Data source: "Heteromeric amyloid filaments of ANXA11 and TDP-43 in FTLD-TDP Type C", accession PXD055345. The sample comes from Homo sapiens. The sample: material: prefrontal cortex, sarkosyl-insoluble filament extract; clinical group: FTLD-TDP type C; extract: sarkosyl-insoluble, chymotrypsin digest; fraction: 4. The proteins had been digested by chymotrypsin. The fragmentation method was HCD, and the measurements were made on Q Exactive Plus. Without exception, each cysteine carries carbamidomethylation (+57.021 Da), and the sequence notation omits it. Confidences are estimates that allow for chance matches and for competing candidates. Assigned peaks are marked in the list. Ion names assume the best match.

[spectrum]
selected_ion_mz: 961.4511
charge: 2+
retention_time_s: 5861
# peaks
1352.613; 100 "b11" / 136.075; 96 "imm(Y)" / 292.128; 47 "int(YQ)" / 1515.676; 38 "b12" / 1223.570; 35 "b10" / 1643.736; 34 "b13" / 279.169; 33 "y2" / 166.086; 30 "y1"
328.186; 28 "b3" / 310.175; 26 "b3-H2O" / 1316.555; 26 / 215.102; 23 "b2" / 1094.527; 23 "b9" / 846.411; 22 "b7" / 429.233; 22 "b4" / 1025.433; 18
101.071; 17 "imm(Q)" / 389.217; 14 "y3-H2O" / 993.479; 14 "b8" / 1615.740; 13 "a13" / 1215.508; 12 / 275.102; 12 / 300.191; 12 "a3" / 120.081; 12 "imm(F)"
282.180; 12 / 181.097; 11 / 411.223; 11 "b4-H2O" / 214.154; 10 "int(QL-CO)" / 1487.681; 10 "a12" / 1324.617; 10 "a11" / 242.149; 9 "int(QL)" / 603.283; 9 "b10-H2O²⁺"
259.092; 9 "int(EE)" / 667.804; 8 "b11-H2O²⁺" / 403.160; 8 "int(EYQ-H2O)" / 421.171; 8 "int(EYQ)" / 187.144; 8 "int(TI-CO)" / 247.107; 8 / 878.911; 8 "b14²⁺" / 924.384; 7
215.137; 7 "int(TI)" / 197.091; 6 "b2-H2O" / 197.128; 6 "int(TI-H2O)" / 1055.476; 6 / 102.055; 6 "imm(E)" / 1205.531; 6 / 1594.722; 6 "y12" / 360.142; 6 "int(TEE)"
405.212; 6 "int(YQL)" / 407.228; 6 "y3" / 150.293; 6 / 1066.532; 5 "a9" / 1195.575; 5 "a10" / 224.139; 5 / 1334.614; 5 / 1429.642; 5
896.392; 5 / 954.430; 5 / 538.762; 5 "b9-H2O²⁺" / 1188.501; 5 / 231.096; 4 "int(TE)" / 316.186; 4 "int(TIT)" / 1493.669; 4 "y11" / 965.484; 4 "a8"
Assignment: (ac)-ATITCTRFTEEYQLF
Reliability: almost certain
Molecular formula: C86H128N20O28S
Precursor mass error: -2.7 ppm
Cleavages seen: 11 of 14
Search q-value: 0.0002
Source protein: Calcium/calmodulin-dependent protein kinase type II subunit alpha (CAMK2A, Q9UQM7)
Protein positions: 2-16
Organism: Homo sapiens
Observed mass: 1920.888 Da